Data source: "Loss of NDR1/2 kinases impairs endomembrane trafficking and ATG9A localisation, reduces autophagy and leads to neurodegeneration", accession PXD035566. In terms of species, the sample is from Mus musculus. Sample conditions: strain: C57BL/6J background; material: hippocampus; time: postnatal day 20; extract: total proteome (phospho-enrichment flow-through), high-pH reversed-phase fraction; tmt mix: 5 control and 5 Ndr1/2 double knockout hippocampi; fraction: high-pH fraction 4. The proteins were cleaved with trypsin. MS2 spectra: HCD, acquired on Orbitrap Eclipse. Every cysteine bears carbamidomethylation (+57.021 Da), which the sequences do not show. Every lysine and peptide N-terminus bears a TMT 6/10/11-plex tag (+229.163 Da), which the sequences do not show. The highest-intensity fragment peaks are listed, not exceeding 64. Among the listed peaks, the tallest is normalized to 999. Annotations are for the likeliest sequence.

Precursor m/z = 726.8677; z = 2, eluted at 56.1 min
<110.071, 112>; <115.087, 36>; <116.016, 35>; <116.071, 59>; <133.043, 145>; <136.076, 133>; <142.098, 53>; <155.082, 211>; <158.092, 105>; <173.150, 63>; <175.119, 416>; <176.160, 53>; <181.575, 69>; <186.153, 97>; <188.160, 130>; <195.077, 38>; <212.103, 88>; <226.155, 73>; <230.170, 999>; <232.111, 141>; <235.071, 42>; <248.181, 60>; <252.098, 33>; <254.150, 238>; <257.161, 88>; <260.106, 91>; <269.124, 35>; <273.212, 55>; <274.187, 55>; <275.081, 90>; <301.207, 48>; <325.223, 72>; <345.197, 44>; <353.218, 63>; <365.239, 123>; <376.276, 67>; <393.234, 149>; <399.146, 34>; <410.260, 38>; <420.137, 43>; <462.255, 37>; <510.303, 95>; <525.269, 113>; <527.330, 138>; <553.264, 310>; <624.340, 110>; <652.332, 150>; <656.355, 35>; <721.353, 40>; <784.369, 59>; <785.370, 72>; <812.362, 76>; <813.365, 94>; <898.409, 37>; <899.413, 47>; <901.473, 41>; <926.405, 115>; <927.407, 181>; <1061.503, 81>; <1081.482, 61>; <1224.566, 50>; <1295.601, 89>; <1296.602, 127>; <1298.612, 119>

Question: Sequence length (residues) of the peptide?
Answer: The peptide has 10 residues.

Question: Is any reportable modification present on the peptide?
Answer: The answer is no.

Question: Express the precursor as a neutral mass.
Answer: The m/z less the proton mass (1.00728), all multiplied by 2, is 1451.721 Da.

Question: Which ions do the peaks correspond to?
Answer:
m/z 175.119: y1
m/z 274.187: y2
m/z 527.330: y5
m/z 393.234: b1
m/z 553.264: b2
m/z 652.332: b3
m/z 812.362: b4
m/z 926.405: b5
m/z 158.092: y1-NH3
m/z 257.161: y2-NH3
m/z 510.303: y5-NH3
m/z 784.369: y7-NH3
m/z 365.239: a1
m/z 525.269: a2
m/z 624.340: a3
m/z 898.409: a5
m/z 254.150: internal-PGV
m/z 269.124: internal-NPG
m/z 353.218: internal-PGVV
m/z 420.137: internal-CVC
m/z 133.043: immonium C(cam)
m/z 136.076: immonium Y
m/z 230.170: intact tag

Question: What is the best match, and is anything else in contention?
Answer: YCVCNPGVVR
Estimated probability: 99%